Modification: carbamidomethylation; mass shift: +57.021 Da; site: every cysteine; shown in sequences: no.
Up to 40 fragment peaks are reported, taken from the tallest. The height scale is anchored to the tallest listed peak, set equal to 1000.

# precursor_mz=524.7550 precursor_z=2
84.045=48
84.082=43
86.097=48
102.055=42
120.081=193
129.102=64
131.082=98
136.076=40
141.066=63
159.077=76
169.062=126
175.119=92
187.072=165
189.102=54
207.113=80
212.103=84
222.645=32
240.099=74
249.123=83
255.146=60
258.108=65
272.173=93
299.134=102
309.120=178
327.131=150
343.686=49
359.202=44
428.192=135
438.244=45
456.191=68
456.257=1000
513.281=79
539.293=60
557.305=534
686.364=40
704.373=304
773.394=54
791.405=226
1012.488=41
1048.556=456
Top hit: EGASFTPSPR
Assignment confidence: confident, 99%
Alternative assignments: n/a
Formula: C45H69N13O16; Monoisotopic mass: 1047.4985 Da; Share of listed intensity explained: 69%; Bonds covered: 8 of 9; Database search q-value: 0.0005; Protein: Protein phosphatase PP2A regulatory subunit A (BJF96_g4544, A0A2J8EHM3); Neutral mass: 1047.495 Da; Order taken from the database: E1-G2
Annotated peaks:
84.045=48 "immonium E-H2O"
84.082=43 "unassigned"
86.097=48 "unassigned"
102.055=42 "a1"
120.081=193 "immonium F"
129.102=64 "unassigned"
131.082=98 "unassigned"
136.076=40 "unassigned"
141.066=63 "unassigned"
159.077=76 "a2"
169.062=126 "b2-H2O"
175.119=92 "y1"
187.072=165 "b2"
189.102=54 "unassigned"
207.113=80 "unassigned"
212.103=84 "unassigned"
222.645=32 "unassigned"
240.099=74 "b3-H2O"
249.123=83 "internal FT"
255.146=60 "y2-NH3"
258.108=65 "b3"
272.173=93 "y2"
299.134=102 "unassigned"
309.120=178 "unassigned"
327.131=150 "b4-H2O"
343.686=49 "y6-H2O(2+)"
359.202=44 "y3"
428.192=135 "unassigned"
438.244=45 "y4-H2O"
456.191=68 "unassigned"
456.257=1000 "y4"
513.281=79 "unassigned"
539.293=60 "y5-H2O"
557.305=534 "y5"
686.364=40 "y6-H2O"
704.373=304 "y6"
773.394=54 "y7-H2O"
791.405=226 "y7"
1012.488=41 "unassigned"
1048.556=456 "unassigned"

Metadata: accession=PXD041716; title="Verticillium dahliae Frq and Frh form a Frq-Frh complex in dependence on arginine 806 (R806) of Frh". Source species: Verticillium dahliae JR2. Conditions of this sample: strain: JR2; material: mycelium; medium: simulated xylem medium; time: 2 days; extract: GFP pull-down eluate. enzyme=trypsin. Run on Q Exactive HF. Note that fragments of known charge are reported as if singly charged.